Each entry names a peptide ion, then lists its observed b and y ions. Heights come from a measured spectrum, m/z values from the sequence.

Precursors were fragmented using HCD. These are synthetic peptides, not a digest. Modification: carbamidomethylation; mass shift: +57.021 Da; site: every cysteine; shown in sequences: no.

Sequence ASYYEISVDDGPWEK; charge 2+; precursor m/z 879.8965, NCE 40
147.113;120 = y1 / 159.076;80 = b2 / 276.155;200 = y2 / 322.140;200 = b3 / 462.235;160 = y3 / 485.203;40 = b4 / 559.287;519 = y4 / 616.309;999 = y5
731.336;280 = y6 / 846.363;240 = y7 / 945.431;120 = y8 / 1032.463;280 = y9 / 1145.547;120 = y10

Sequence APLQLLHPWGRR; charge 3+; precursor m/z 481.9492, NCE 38
169.097;250 = b2 / 175.119;470 = y1 / 282.181;20 = b3 / 287.664;20 = y4++ / 336.190;500 = y5++ / 388.242;50 = y3 / 404.720;190 = y6++ / 410.240;30 = b4
461.262;160 = y7++ / 517.804;360 = y8++ / 523.324;10 = b5 / 574.321;110 = y4 / 581.833;819 = y9++ / 638.375;999 = y10++ / 671.374;420 = y5 / 686.902;160 = y11++
808.432;80 = y6 / 921.517;30 = y7 / 1034.601;20 = y8

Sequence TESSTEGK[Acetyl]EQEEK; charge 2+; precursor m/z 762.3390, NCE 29
147.113;60 = y1 / 231.098;999 = b2 / 276.155;70 = y2 / 318.130;240 = b3 / 405.198;70 = y3 / 533.257;220 = y4 / 560.262;160 = y9++ / 647.294;140 = y11++
662.299;310 = y5 / 832.405;170 = y6 / 889.426;949 = y7 / 1018.469;430 = y8 / 1119.516;430 = y9 / 1206.548;340 = y10 / 1293.580;999 = y11

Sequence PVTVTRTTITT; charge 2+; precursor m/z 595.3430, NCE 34
120.066;90 = y1 / 197.128;370 = b2 / 221.113;140 = y2 / 298.176;130 = b3 / 378.224;20 = b7++ / 397.245;10 = b4 / 428.748;80 = b8++ / 485.290;20 = b9++
535.814;20 = b10++ / 654.393;20 = b6 / 692.394;40 = y6 / 755.441;30 = b7 / 793.441;160 = y7 / 856.489;150 = b8 / 892.510;200 = y8 / 969.573;120 = b9
993.557;999 = y9 / 1070.620;20 = b10 / 1092.626;210 = y10

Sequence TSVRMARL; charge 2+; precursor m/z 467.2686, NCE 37
132.102;639 = y1 / 189.087;879 = b2 / 288.203;80 = y2 / 359.240;260 = y3 / 373.229;200 = y6++ / 401.721;979 = b7++ / 416.745;100 = y7++ / 444.257;340 = b4
490.281;999 = y4 / 575.297;180 = b5 / 646.334;440 = b6

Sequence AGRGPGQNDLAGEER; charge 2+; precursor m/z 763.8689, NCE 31
175.119;400 = y1 / 285.167;400 = b3 / 304.162;799 = y2 / 674.347;999 = y6 / 853.391;999 = b9 / 1223.576;400 = b13 / 1242.571;400 = y12 / 1352.619;200 = b14